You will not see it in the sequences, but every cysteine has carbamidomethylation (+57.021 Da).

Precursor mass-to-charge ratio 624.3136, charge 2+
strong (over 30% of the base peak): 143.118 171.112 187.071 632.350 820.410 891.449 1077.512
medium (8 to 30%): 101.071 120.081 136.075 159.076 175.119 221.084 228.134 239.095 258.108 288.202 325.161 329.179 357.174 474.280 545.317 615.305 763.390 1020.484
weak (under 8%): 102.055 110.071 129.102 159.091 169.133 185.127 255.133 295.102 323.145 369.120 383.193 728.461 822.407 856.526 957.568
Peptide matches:
* GLGEAGMSAWLR	99%
Calculated mass: 1246.6128 Da; Error: -0.2 ppm; Matched intensity: 78%; Source protein: Phosphatidylinositol 3,4,5-trisphosphate 5-phosphatase 2 (INPPL1, O15357); Measured neutral mass: 1246.613 Da; Order not fixed by the main ion series: G1-L2
Assigned peaks: 102.055 (immonium E), 143.118 (a2), 159.076 (int. SA), 159.091 (immonium W), 171.112 (b2), 175.119 (y1), 187.071 (int. GE), 228.134 (b3), 258.108 (int. GEA), 288.202 (y2), 329.179 (a4), 357.174 (b4), 474.280 (y3), 545.317 (y4), 615.305 (precursor-H2O++), 632.350 (y5), 763.390 (y6), 820.410 (y7), 891.449 (y8), 1020.484 (y9), 1077.512 (y10)

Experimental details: Organism: Homo sapiens. Sample conditions: extract: diGly (K-epsilon-GG) ubiquitin remnant enrichment; method: triplex SILAC (light/medium/heavy), basic reversed-phase fractionation, Q Exactive; silac mix: light lenalidomide 1 uM, medium lenalidomide 0.1 uM, heavy DMSO; fraction: 4. For these spectra the fragmentation method was HCD.